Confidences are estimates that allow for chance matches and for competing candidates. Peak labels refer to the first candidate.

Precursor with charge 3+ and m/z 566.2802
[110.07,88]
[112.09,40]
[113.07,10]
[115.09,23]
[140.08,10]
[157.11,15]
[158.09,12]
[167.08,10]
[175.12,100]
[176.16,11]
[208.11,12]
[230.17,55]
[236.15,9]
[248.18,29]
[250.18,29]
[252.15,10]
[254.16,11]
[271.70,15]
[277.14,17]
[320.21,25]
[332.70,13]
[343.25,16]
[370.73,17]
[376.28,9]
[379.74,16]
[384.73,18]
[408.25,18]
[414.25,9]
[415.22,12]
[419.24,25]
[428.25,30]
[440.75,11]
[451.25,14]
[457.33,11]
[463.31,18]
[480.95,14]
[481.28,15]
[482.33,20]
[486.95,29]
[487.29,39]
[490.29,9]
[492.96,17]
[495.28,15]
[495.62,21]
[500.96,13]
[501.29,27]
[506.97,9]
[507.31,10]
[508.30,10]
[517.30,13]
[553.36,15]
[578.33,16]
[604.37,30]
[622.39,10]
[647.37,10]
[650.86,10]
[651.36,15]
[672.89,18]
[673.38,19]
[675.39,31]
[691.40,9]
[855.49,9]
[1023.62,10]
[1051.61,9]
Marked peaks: 175.12 [y1]; 110.07 [imm H]; 230.17 [tag ion]; 112.09 [imm R-NH3]; 250.18 [b2++]; 320.21 [b4-H3PO4++]; 482.33 [b2-NH3]; 384.73 [b5-H3PO4++]; 343.25 [b1]; 553.36 [b3-NH3]; 157.11 [y1-H2O]; 451.25 [y3-NH3]; 332.70 [y5++]; 158.09 [y1-NH3]; 647.37 [y5-NH3]; 490.29 [int PVHR]
Suggested sequence: (tmt)-LRAS(ph)ES(ph)PVHRR
Chance of being right: 99%
Mods: a TMT 6/10/11-plex tag on the N-terminus, phosphorylation on S4 and phosphorylation on S6 | Molecular formula: C62[13C]4H116N23[15N]O24P2 | Theoretical neutral mass: 1695.8174 Da | Share of listed intensity explained: 39% | From protein: Polyisoprenoid diphosphate/phosphate phosphohydrolase PLPP6 (PLPP6, Q8IY26) | Residues: 58-68 | Observed mass: 1695.819 Da

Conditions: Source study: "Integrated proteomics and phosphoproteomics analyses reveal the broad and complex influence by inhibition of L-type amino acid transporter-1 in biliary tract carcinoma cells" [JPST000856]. Organism of origin: Homo sapiens. Sample conditions: strain: KKU-213; material: biliary tract cancer cells; extract: IMAC phosphopeptide enrichment. Protein cleavage by trypsin. The experiment used Q Exactive as its mass spectrometer.